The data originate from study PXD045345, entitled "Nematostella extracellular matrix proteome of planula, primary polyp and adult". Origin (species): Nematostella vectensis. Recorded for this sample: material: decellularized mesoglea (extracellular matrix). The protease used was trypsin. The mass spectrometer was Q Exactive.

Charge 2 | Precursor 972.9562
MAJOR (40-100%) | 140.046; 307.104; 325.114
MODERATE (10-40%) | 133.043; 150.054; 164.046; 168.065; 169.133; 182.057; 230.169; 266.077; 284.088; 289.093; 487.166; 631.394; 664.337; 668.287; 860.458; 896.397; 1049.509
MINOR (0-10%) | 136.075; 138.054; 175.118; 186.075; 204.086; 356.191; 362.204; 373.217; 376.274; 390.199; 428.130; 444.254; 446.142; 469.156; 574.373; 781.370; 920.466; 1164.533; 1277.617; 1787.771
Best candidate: (tmt)-C(cam)YDIN(deam)EC(cam)EGPTK(tmt)
Estimated confidence: 0.99
Could also be: -
PTMs: a TMT 6/10/11-plex tag on the N-terminus, carbamidomethylation on C1, deamidation on N5, carbamidomethylation on C7 and a TMT 6/10/11-plex tag on K12; Molecular formula: C76[13C]8H131N17[15N]2O29S2; Theoretical neutral mass: 1943.9011 Da; Mass error: -1.7 ppm; Explained intensity: 25%; Bond coverage: 8 of 11; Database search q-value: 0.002; Source protein: Uncharacterized protein (NEMVEDRAFT_v1g212, A7SBZ1); Protein's organism: Nematostella vectensis; Order not shown by the fragments: Y2-D3, C7-E8, P10-T11
Peak identities: 668.287 = b3, 230.169 = cleaved tag, 896.397 = b5, 1049.509 = y7, 133.043 = C(cam) immonium, 631.394 = y4, 1164.533 = y8, 136.075 = Y immonium, 390.199 = b1, 376.274 = y1, 781.370 = b4, 1277.617 = y9, 574.373 = y3, 362.204 = a1, 920.466 = y6